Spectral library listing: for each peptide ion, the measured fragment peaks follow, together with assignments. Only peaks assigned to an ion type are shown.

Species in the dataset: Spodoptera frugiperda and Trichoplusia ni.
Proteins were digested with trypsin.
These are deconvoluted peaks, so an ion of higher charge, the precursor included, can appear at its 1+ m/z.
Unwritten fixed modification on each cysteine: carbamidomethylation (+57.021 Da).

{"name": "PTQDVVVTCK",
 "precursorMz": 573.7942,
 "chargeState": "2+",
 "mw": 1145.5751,
 "peak_list": [[129.103,999,"y1-H2O"],[130.087,468,"y1-NH3"],[133.043,94,"imm C(cam)"],[147.113,626,"y1"],[171.113,476,"a2"],[181.097,108,"b2-H2O"],[199.108,264,"b2"],[307.143,388,"y2"],[309.156,114,"b3-H2O"],[314.171,126,"internal DVV"],[345.139,176,"internal TQD"],[507.262,295,"y4"],[541.262,101,"b5"],[606.328,206,"y5"],[705.396,112,"y6"],[820.425,214,"y7"],[948.482,101,"y8"],[1049.528,171,"y9"]]}
Match probability: 99%

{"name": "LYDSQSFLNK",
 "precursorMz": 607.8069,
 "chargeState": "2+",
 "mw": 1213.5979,
 "peak_list": [[120.081,221,"imm F"],[129.102,195,"y1-H2O"],[130.086,76,"y1-NH3"],[136.076,999,"imm Y"],[147.113,156,"y1"],[244.129,36,"y2-NH3"],[249.160,377,"a2"],[261.155,147,"y2"],[277.154,92,"b2"],[348.193,54,"internal SFL"],[374.240,73,"y3"],[521.308,41,"y4"],[823.431,67,"y7"],[938.458,127,"y8"],[1101.522,40,"y9"]]}
Match probability: 99%

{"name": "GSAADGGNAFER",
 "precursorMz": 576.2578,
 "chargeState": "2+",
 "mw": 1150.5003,
 "peak_list": [[120.081,108,"imm F"],[145.061,137,"b2"],[158.092,83,"y1-NH3"],[175.119,484,"y1"],[198.087,945,"b3-H2O"],[216.098,257,"b3"],[287.135,88,"b4"],[451.230,157,"y3"],[522.269,146,"y4"],[636.312,91,"y5"],[693.332,190,"y6"],[750.353,999,"y7"],[848.358,80,"b10"],[865.379,862,"y8"],[936.417,360,"y9"]]}
Match probability: 99%

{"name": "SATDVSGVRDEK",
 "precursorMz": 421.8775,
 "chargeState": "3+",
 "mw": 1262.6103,
 "peak_list": [[129.102,169,"y1-H2O"],[130.086,92,"y1-NH3"],[131.082,999,"a2"],[145.097,44,"internal AT-CO"],[147.113,98,"y1"],[155.082,22,"internal AT-H2O"],[157.098,18,"internal GV"],[159.077,310,"b2"],[159.112,26,"internal VS-CO"],[173.092,20,"internal AT"],[187.108,261,"internal VS"],[189.087,111,"internal TD-CO"],[199.072,45,"internal TD-H2O"],[215.103,50,"internal DV"],[217.082,309,"internal TD"],[258.145,266,"y2-H2O"],[270.109,47,"internal ATD-H2O"],[276.155,157,"y2"],[288.119,19,"internal ATD"],[298.140,25,"internal TDV-H2O"],[316.150,22,"internal TDV"],[391.185,16,"y3"],[400.232,24,"internal SGVR"],[428.224,33,"b9-H2O 2+"],[547.284,38,"y4"],[646.357,26,"y5"],[685.362,20,"y6-H2O"],[686.351,22,"y6-NH3"],[703.375,231,"y6"],[772.394,44,"y7-H2O"],[773.384,67,"y7-NH3"],[790.405,763,"y7"],[871.462,25,"y8-H2O"],[889.475,291,"y8"],[1004.501,132,"y9"],[1105.552,44,"y10"]]}
Match probability: 99%

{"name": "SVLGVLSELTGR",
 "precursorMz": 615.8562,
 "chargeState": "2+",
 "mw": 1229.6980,
 "peak_list": [[112.087,21,"imm R-NH3"],[129.102,110,"internal GV-CO"],[143.118,23,"internal LG-CO"],[157.097,31,"internal GV"],[158.092,54,"y1-NH3"],[159.113,940,"a2"],[171.113,109,"internal LG"],[175.119,174,"y1"],[185.165,64,"internal VL-CO"],[187.108,619,"b2"],[197.128,25,"internal LT-H2O"],[201.124,51,"internal LS"],[213.160,77,"internal VL"],[215.114,23,"y2-NH3"],[215.139,28,"internal LT"],[217.082,24,"internal SE"],[232.140,85,"y2"],[270.181,192,"internal VLG"],[282.181,56,"b3-H2O"],[300.192,62,"b3"],[316.161,59,"y3-NH3"],[329.218,36,"a4"],[330.165,48,"internal LSE"],[333.187,128,"y3"],[339.203,217,"b4-H2O"],[357.213,184,"b4"],[428.289,45,"a5"],[438.270,59,"b5-H2O"],[446.272,198,"y4"],[456.282,23,"b5"],[557.305,19,"y5-H2O"],[575.314,138,"y5"],[662.346,738,"y6"],[757.419,30,"y7-H2O"],[758.410,31,"y7-NH3"],[775.430,999,"y7"],[874.499,183,"y8"],[913.505,43,"y9-H2O"],[931.520,897,"y9"],[1044.604,466,"y10"]]}
Match probability: 99%